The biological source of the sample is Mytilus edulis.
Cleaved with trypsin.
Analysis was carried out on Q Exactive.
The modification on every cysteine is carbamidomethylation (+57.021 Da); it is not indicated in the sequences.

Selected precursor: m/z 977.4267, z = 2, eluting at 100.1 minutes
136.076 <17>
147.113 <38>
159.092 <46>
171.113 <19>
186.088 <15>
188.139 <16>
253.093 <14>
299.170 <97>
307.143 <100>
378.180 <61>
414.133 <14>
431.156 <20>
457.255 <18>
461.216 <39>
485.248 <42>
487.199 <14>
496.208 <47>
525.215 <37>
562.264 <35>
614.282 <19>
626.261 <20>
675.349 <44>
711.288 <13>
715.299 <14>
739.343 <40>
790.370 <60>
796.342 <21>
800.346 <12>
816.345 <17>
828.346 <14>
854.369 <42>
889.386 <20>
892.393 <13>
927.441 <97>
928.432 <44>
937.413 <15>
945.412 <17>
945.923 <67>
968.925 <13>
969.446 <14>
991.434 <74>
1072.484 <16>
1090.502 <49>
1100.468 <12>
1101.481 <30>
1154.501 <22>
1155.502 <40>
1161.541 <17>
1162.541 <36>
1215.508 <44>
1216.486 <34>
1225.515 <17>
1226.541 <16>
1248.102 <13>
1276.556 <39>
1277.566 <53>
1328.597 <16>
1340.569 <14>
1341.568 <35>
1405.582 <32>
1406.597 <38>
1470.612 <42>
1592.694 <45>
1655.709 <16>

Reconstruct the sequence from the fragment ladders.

Converting the precursor at m/z 977.4267 (2+) to neutral mass gives 1952.839 Da.

y series (read from the C-terminus; start 19.018, water plus a proton):
y1 147.113: +128.095 = K
y2 307.143: +160.030 = C(+57.02)
y3 378.180: +71.037 = A
y4 525.215: +147.035 = M(+15.99)
y5 626.261: +101.046 = T
y6 739.343: +113.082 = L/I
y7 854.369: +115.026 = D
y8 991.434: +137.065 = H
y9 1154.501: +163.067 = Y
y(n) 1340.569: +186.068 = possibly W, or A + D, or E + G
y(n) 1655.709: +315.140 = possibly E + W
Taking the last y ion from MH+ leaves 298.14 = an unread stretch

Reading the b ions from the N-terminus, with a proton (1.007) as the start:
b2 171.113: +170.106 = possibly A + V, or G + L/I
b3 299.170: +128.057 = Q
b4 485.248: +186.078 = W
b5 614.282: +129.034 = E
b(n) 800.346: +186.064 = possibly W, or A + D, or E + G
b(n) 1100.468: +300.122 = possibly H + Y, or N + W
b(n) 1215.508: +115.040 = D
b(n) 1328.597: +113.089 = L/I

Combined: <gap 170.106>QWE<gap 186.064>YHDLTM[+15.9949]ACK. These steps give only the mass of each gap. Leu and Ile weigh the same, so both are written L.

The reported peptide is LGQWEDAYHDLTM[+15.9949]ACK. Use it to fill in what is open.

Gap 170.106 -> LG (170.106)
Gap 186.064 -> DA (186.064)
Whole peptide: calculated 1952.840 Da, measured 1952.839.

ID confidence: almost certain
Matched peaks: {"y1": 147.113, "y2": 307.143, "y3": 378.180, "y4": 525.215, "y5": 626.261, "y6": 739.343, "y7": 854.369, "y8": 991.434, "y9": 1154.501, "y10": 1225.515, "y11": 1340.569, "y13": 1655.709, "y13(2+)": 828.346, "b2": 171.113, "b3": 299.170, "b4": 485.248, "b5": 614.282, "b7": 800.346, "b9": 1100.468, "b10": 1215.508, "b11": 1328.597, "y4-CH4SO": 461.216, "y5-CH4SO": 562.264, "y6-CH4SO": 675.349, "y7-CH4SO": 790.370, "y9-CH4SO": 1090.502, "y11-CH4SO": 1276.556, "y13-CH4SO(2+)": 796.342, "b8-H2O": 945.412, "a4": 457.255, "a9": 1072.484, "p-NH3(2+)": 968.925, "internal GQ": 186.088, "internal HD": 253.093, "internal WED": 431.156, "imm Y": 136.076, "imm W": 159.092, "y11-CH4SO isotope": 1277.566}